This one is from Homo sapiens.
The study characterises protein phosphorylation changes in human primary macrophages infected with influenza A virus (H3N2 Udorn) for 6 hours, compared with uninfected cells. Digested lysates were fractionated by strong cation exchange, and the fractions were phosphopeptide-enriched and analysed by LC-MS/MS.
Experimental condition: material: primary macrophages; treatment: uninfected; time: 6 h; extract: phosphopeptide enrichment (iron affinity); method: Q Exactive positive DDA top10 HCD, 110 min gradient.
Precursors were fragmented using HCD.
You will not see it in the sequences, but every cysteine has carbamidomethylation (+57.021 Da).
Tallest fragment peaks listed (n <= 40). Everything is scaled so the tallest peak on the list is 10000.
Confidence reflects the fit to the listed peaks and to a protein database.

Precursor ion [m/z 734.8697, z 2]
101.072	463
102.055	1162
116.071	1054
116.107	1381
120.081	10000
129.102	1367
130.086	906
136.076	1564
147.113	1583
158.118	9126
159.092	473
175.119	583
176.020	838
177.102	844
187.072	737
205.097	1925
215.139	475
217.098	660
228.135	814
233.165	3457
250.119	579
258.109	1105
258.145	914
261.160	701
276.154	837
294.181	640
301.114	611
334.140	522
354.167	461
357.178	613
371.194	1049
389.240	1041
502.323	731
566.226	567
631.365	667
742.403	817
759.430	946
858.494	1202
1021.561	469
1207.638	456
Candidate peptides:
1. FGENYVQELLEK: 99%
Modified residues: none | Theoretical neutral mass: 1467.7246 Da | Species: Homo sapiens | Observed mass: 1467.725 Da
Peaks accounted for:
101.07	imm(Q)
102.06	imm(E)
120.08	imm(F)
129.10	y1-H2O
130.09	y1-NH3
136.08	imm(Y)
147.11	y1
177.10	a2
187.07	internal GE
205.10	b2
228.14	internal VQ
258.11	internal QE
258.15	y2-H2O
276.15	y2
301.11	internal GEN
334.14	b3
357.18	internal VQE
371.19	internal QEL
389.24	y3
502.32	y4
631.37	y5
742.40	y6-NH3
759.43	y6
858.49	y7
1021.56	y8